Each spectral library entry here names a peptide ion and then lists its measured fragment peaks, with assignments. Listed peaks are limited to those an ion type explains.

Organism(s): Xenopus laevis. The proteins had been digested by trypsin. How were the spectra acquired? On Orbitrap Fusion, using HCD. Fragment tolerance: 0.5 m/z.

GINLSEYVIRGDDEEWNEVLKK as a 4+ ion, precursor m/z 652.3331
<pre>
  m/z: 129.1; Int: 30 y1-H2O
  m/z: 136.1; Int: 27 imm Y
  m/z: 143.1; Int: 100 a2
  m/z: 159.1; Int: 23 imm W
  m/z: 171.1; Int: 29 b2
  m/z: 275.2; Int: 16 y2
  m/z: 285.2; Int: 21 b3
  m/z: 388.3; Int: 8 y3
  m/z: 459.1; Int: 7 y7²⁺
  m/z: 487.4; Int: 6 y4
  m/z: 488.2; Int: 9 y12³⁺
  m/z: 730.5; Int: 15 y6
  m/z: 997.3; Int: 36 y16²⁺
  m/z: 1061.8; Int: 12 y17²⁺
  m/z: 1105.3; Int: 79 y18²⁺
  m/z: 1166.8; Int: 6 b20²⁺
</pre>
Posterior probability: 99%

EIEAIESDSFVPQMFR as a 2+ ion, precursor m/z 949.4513
<pre>
  m/z: 215.2; Int: 27 a2
  m/z: 225.2; Int: 17 b2-H2O
  m/z: 243.1; Int: 23 b2
  m/z: 354.1; Int: 26 b3-H2O
  m/z: 372.2; Int: 19 b3
  m/z: 425.2; Int: 28 b4-H2O
  m/z: 443.3; Int: 35 b4
  m/z: 444.3; Int: 10 b4 13C
  m/z: 539.3; Int: 7 b5-NH3
  m/z: 556.2; Int: 9 b5
  m/z: 661.3; Int: 11 y5-NH3
  m/z: 678.3; Int: 100 y5
  m/z: 679.3; Int: 43 y5 13C
  m/z: 728.5; Int: 10 y12²⁺
  m/z: 777.5; Int: 18 y6
  m/z: 924.4; Int: 13 y7
  m/z: 1011.5; Int: 22 y8
  m/z: 1126.5; Int: 13 y9
  m/z: 1213.5; Int: 29 y10
  m/z: 1342.6; Int: 44 y11
  m/z: 1455.7; Int: 9 y12
</pre>
Posterior probability: 99%

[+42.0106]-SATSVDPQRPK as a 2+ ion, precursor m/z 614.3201
<pre>
  m/z: 129.2; Int: 9 y1-H2O
  m/z: 147.2; Int: 5 y1
  m/z: 183.0; Int: 30 b2-H2O
  m/z: 201.1; Int: 9 b2
  m/z: 244.0; Int: 15 y2
  m/z: 284.1; Int: 15 b3-H2O
  m/z: 302.1; Int: 22 b3
  m/z: 313.3; Int: 11 y5²⁺
  m/z: 371.0; Int: 45 b4-H2O or y6²⁺
  m/z: 514.4; Int: 11 y9²⁺
  m/z: 605.5; Int: 19 prec-H2O²⁺
  m/z: 625.3; Int: 100 y5
  m/z: 626.2; Int: 45 y5 13C
  m/z: 722.3; Int: 6 y6-H2O
  m/z: 740.2; Int: 33 y6
  m/z: 741.3; Int: 15 y6 13C
  m/z: 821.5; Int: 4 y7-H2O
  m/z: 839.4; Int: 17 y7
  m/z: 840.4; Int: 9 y7 13C
  m/z: 926.5; Int: 27 y8
  m/z: 927.4; Int: 20 y8 13C
  m/z: 984.3; Int: 9 b9
  m/z: 1027.4; Int: 7 y9
</pre>
Posterior probability: 99%

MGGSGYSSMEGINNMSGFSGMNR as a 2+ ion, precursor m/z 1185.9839
<pre>
  m/z: 289.1; Int: 32 y2
  m/z: 477.1; Int: 58 y4
  m/z: 564.2; Int: 50 y5
  m/z: 768.3; Int: 100 y7
  m/z: 1100.6; Int: 70 y10
  m/z: 1214.4; Int: 94 y11
  m/z: 1384.9; Int: 72 y13
  m/z: 1513.5; Int: 79 y14
  m/z: 1644.8; Int: 51 y15
</pre>
Posterior probability: 99%